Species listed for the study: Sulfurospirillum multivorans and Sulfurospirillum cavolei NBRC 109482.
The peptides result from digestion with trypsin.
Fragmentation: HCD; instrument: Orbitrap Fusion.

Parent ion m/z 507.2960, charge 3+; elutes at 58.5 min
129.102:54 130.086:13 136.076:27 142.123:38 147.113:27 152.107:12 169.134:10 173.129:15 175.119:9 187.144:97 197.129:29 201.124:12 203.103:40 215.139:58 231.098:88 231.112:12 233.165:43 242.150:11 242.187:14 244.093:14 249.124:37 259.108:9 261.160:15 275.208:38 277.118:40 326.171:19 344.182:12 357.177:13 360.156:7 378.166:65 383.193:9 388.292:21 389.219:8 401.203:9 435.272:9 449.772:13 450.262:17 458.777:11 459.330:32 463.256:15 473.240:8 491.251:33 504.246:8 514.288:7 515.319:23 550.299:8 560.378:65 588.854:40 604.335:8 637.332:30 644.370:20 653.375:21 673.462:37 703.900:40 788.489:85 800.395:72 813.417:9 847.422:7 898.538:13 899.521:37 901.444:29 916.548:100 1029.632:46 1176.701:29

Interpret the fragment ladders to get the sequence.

With a charge of 3+, the precursor at m/z 507.2960 amounts to 1518.866 Da as a neutral molecule.

In the y series, reading runs from the C-terminus and begins at water plus a proton (19.018):
y1 147.113: +128.095 = K
y2 275.208: +128.095 = K
y3 388.292: +113.084 = L/I
y4 459.330: +71.038 = A
y5 560.378: +101.048 = T
y6 673.462: +113.084 = L/I
y7 788.489: +115.027 = D
y8 916.548: +128.059 = Q
y9 1029.632: +113.084 = L/I
y10 1176.701: +147.069 = F
Intact peptide (MH+) less the final y ion: 343.17 = an unresolved gap

b series | from N-terminus | start H+ (1.007):
b2 215.139: +214.132 = possibly L/I + T
b3 344.182: +129.043 = E
b4 491.251: +147.069 = F
b5 604.335: +113.084 = L/I
b7 847.422: +243.087 = possibly D + Q, or E + N, or G + W

Sequence with mass gaps: {214.132}EFLQDLTALKK. Leu and Ile weigh the same, so both are written L.

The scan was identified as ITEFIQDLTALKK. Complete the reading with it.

214.132: IT, 214.132 by calculation
The whole peptide comes to 1518.866 Da, against 1518.866 measured.

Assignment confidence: 0.99
Peak assignments: 129.102 y1-H2O, 130.086 y1-NH3, 147.113 y1, 187.144 a2, 197.129 b2-H2O, 203.103 int TE-CO, 215.139 b2, 231.098 int TE, 233.165 int FI-CO, 242.150 int IQ, 242.187 int LK, 244.093 int QD, 249.124 int EF-CO, 259.108 int EF-H2O, 261.160 int FI, 275.208 y2, 277.118 int EF, 326.171 b3-H2O, 344.182 b3, 357.177 int IQD, 360.156 int TEF-H2O, 378.166 int TEF, 388.292 y3, 389.219 int FIQ, 401.203 int DLTA, 449.772 y8-H2O^2, 450.262 y8-NH3^2, 458.777 y8^2, 459.330 y4, 463.256 a4, 473.240 b4-H2O, 491.251 b4, 504.246 int FIQD, 515.319 y9^2, 560.378 y5, 588.854 y10^2, 604.335 b5, 644.370 y11-H2O^2, 653.375 y11^2, 673.462 y6, 703.900 y12^2, 788.489 y7, 847.422 b7, 898.538 y8-H2O, 899.521 y8-NH3, 916.548 y8, 1029.632 y9, 1176.701 y10
Likely also present: LTYSDLFR, 2+, precursor 507.77. Ions: 175.119 y1, 435.272 y3, 550.299 y4, 637.332 y5, 800.395 y6, 901.444 y7